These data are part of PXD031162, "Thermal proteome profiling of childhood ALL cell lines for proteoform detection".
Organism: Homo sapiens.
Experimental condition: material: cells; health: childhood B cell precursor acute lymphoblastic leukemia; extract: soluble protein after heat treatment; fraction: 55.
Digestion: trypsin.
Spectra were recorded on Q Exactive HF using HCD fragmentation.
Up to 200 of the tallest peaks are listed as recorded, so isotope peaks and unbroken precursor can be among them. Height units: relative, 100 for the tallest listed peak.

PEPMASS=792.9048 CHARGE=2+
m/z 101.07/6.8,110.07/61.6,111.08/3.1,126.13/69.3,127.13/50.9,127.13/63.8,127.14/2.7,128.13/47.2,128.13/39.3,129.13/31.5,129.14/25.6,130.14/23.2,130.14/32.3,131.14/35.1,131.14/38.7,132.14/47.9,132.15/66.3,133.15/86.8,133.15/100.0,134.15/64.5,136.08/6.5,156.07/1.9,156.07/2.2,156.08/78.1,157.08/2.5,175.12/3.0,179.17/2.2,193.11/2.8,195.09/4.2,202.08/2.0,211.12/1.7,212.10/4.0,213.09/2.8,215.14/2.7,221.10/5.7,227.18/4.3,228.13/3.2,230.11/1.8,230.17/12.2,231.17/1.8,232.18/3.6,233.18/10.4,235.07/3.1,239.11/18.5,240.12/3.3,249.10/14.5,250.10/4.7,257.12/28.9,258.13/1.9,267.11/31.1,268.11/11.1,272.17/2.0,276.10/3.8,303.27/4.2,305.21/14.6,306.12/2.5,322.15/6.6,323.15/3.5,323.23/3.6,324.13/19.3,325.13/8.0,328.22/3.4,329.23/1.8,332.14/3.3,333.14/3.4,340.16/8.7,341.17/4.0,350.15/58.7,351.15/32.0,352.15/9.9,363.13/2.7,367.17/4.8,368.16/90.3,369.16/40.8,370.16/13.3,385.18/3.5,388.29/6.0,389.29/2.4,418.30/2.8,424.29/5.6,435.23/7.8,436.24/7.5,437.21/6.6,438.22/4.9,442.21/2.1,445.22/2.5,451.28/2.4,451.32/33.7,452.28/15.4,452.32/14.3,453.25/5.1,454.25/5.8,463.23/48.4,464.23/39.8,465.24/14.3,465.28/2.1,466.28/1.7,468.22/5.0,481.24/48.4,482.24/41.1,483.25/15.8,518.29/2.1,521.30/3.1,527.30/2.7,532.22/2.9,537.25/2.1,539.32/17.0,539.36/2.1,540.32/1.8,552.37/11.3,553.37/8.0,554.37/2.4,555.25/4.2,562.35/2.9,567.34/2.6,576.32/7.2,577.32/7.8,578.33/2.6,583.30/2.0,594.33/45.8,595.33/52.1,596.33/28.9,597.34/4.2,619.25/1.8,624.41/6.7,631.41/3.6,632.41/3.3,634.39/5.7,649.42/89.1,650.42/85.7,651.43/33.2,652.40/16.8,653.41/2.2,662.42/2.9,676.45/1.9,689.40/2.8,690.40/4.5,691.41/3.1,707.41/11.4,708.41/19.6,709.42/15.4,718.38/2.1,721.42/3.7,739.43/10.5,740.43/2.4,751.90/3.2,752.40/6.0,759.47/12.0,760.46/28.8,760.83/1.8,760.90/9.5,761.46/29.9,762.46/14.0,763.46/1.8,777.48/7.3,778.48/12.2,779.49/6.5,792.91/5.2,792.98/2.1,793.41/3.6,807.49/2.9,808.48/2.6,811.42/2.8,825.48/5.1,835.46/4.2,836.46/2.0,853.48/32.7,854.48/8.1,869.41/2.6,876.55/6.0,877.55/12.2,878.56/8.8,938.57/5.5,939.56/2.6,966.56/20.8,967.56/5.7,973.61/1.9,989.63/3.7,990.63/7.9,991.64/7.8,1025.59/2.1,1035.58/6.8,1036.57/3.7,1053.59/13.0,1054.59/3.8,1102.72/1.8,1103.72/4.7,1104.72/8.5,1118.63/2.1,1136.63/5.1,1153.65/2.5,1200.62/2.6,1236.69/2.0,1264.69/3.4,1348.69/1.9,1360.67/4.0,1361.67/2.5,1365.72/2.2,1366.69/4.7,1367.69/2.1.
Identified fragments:
* 156.08 = y1 +H
* 257.12 = y2 +T
* 385.18 = y3 +Q
* 532.22 = y4 +M[Oxidation]
* 619.25 = y5 +S
* 452.28 = b1 +[TMTpro]-F
* 539.32 = b2 +S
* 652.40 = b3 +I
* 739.43 = b4 +S
* 853.48 = b5 +N
* 966.56 = b6 +L
* 1053.59 = b7 +S
* 1200.62 = b8 +M[Oxidation]
* 239.11 = y2-H2O
* 367.17 = y3-H2O
* 368.16 = y3-NH3
* 468.22 = y4-CH4SO
* 555.25 = y5-CH4SO
* 869.41 = y8-CH4SO
* 521.30 = b2-H2O
* 634.39 = b3-H2O
* 721.42 = b4-H2O
* 835.46 = b5-H2O
* 1035.58 = b7-H2O
* 1136.63 = b8-CH4SO
* 1264.69 = b9-CH4SO
* 424.29 = a1
* 624.41 = a3
* 825.48 = a5
* 938.57 = a6
* 1025.59 = a7
* 760.90 = precursor-CH4SO 2+
* 792.91 = precursor 2+
* 363.13 = internal SM[Oxidation]Q
* 101.07 = immonium Q
* 110.07 = immonium H
* 305.21 = tag ion
* 126.13 = reporter
* 127.13 = reporter
* 127.13 = reporter
* 127.14 = reporter
* 128.13 = reporter
* 128.13 = reporter
* 129.13 = reporter
* 129.14 = reporter
* 130.14 = reporter
* 130.14 = reporter
* 131.14 = reporter
* 131.14 = reporter
* 132.14 = reporter
* 132.15 = reporter
* 133.15 = reporter
* 133.15 = reporter
* 134.15 = reporter
* 111.08 = immonium H iso1
* 157.08 = y1 iso1
* 240.12 = y2-H2O iso1
* 258.13 = y2 iso1
* 369.16 = y3-NH3 iso1
* 370.16 = y3-NH3 iso2
* 540.32 = b2 iso1
* 653.41 = b3 iso1
* 740.43 = b4 iso1
* 793.41 = precursor 2+ iso1
* 836.46 = b5-H2O iso1
* 854.48 = b5 iso1
* 939.56 = a6 iso1
* 967.56 = b6 iso1
* 1036.57 = b7-H2O iso1
* 1054.59 = b7 iso1
Putative peptide: [TMTpro]-FSISNLSM[Oxidation]QTH
Match probability: 0.99
Formula: C62[13C]7H110N16[15N]2O22S; Monoisotopic mass: 1583.7938 Da; Bonds covered: 10 of 10; Precursor neutral mass: 1583.795 Da; Peptide ends: one end was not made by the enzyme